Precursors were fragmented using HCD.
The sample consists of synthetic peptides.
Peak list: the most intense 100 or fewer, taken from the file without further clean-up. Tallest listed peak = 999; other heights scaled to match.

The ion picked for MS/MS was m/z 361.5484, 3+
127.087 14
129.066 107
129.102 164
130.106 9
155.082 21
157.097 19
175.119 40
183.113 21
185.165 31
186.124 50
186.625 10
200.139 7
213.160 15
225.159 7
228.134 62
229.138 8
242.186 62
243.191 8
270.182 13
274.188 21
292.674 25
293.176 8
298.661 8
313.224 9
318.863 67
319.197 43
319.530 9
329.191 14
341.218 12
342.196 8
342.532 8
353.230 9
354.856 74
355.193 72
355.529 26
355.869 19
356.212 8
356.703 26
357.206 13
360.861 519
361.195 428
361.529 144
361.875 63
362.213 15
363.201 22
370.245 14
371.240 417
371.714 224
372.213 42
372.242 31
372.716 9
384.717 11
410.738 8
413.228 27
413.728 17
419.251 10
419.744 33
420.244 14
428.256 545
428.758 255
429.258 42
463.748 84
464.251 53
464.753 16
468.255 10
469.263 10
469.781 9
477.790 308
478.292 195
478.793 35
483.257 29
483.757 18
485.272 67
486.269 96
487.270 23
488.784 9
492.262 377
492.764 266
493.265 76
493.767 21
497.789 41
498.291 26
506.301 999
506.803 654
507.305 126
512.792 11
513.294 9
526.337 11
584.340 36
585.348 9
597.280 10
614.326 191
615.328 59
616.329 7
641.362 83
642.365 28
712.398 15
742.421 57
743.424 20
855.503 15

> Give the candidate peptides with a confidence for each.
1) AGVLKQDPVR | 99%

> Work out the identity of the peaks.
* 175.12 = y_1
* 274.19 = y_2
* 371.24 = y_3
* 186.12 = y_3(2+)
* 486.27 = y_4
* 614.33 = y_5
* 742.42 = y_6
* 371.71 = y_6(2+)
* 855.50 = y_7
* 428.26 = y_7(2+)
* 477.79 = y_8(2+)
* 318.86 = y_8(3+)
* 506.30 = y_9(2+)
* 129.07 = b_2
* 228.13 = b_3
* 341.22 = b_4
* 712.40 = b_7
* 356.70 = b_7(2+)
* 353.23 = y_3-H2O
* 468.26 = y_4-H2O
* 298.66 = y_5-H2O(2+)
* 363.20 = y_6-NH3(2+)
* 419.25 = y_7-H2O(2+)
* 419.74 = y_7-NH3(2+)
* 497.79 = y_9-NH3(2+)
* 200.14 = a_3
* 313.22 = a_4
* 355.87 = precursor-NH3(3+)
* 129.10 = GV-CO internal
* 157.10 = GV internal
* 185.17 = VL-CO internal
* 213.16 = VL internal
* 242.19 = LK internal
* 270.18 = GVL internal
* 370.25 = LKQ internal
* 485.27 = LKQD internal
* 130.11 = GV-CO internal M+1
* 186.63 = y_3(2+) M+1
* 229.14 = b_3 M+1
* 243.19 = LK internal M+1
* 319.20 = y_8(3+) M+1
* 319.53 = y_8(3+) M+2
* 357.21 = b_7(2+) M+1
* 372.21 = y_6(2+) M+1
* 372.24 = y_3 M+1
* 372.72 = y_6(2+) M+2
* 420.24 = y_7-NH3(2+) M+1
* 428.76 = y_7(2+) M+1
* 429.26 = y_7(2+) M+2
* 478.29 = y_8(2+) M+1
* 478.79 = y_8(2+) M+2
* 487.27 = y_4 M+1
* 498.29 = y_9-NH3(2+) M+1
* 506.80 = y_9(2+) M+1
* 507.31 = y_9(2+) M+2
* 615.33 = y_5 M+1
* 616.33 = y_5 M+2
* 743.42 = y_6 M+1